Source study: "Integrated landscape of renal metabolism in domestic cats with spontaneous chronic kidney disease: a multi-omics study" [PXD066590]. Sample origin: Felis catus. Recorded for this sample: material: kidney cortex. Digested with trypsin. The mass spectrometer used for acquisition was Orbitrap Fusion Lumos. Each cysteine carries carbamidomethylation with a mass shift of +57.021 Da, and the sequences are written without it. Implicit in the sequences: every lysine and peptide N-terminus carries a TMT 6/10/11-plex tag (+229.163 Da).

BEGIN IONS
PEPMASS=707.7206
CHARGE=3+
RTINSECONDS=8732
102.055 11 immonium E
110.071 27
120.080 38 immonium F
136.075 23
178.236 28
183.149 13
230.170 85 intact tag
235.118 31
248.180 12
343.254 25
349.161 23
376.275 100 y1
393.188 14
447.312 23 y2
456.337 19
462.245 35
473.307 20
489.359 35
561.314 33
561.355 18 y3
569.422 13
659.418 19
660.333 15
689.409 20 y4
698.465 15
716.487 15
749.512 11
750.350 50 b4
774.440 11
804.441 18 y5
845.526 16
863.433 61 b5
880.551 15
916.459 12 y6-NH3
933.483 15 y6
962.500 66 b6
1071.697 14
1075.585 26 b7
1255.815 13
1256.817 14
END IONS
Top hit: FEEDLVLLEDQNAK, 99%
PTMs: only the fixed ones
Molecular formula: C89[13C]8H155N19[15N]2O31
Monoisotopic mass: 2120.1407 Da
Taxon: Felis catus
Residues whose order the peaks leave open: F1-D4
Likely interfering peptide: LLIEGLGLK, charge 2, m/z 707.48; its peaks: 456.337 = b2, 489.359 = y2, 569.422 = b3, 698.465 = b4, 716.487 = y5, 845.526 = y6, 1071.697 = y8